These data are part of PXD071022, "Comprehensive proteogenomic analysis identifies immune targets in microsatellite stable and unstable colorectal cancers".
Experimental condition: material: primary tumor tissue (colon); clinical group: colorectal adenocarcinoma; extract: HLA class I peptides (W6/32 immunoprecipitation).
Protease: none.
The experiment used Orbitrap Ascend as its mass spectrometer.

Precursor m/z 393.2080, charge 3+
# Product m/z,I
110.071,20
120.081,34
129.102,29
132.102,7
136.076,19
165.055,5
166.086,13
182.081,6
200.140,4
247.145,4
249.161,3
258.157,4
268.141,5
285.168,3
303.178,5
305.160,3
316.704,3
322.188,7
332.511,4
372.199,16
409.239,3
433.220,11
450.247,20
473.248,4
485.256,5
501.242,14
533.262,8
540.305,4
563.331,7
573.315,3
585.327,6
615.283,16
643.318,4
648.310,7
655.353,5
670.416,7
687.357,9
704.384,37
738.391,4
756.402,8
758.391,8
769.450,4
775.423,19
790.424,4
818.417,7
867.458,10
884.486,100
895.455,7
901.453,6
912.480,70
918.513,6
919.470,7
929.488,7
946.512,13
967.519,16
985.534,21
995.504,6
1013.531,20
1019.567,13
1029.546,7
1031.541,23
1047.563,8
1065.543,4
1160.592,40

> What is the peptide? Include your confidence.
1. RTNENIQRF: 99%

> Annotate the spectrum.
120.08 -> imm(F), 450.25 -> y3, 615.28 -> b5, 372.20 -> b3, 501.24 -> b4, 166.09 -> y1, 433.22 -> y3-NH3, 563.33 -> y4, 322.19 -> y2, 995.50 -> b8-NH3, 473.25 -> a4, 258.16 -> b2, 305.16 -> y2-NH3
Probable co-eluting peptide: RYIRDAHTF [z=3] - 704.38 -> b5, 775.42 -> b6, 912.48 -> b7, 1013.53 -> b8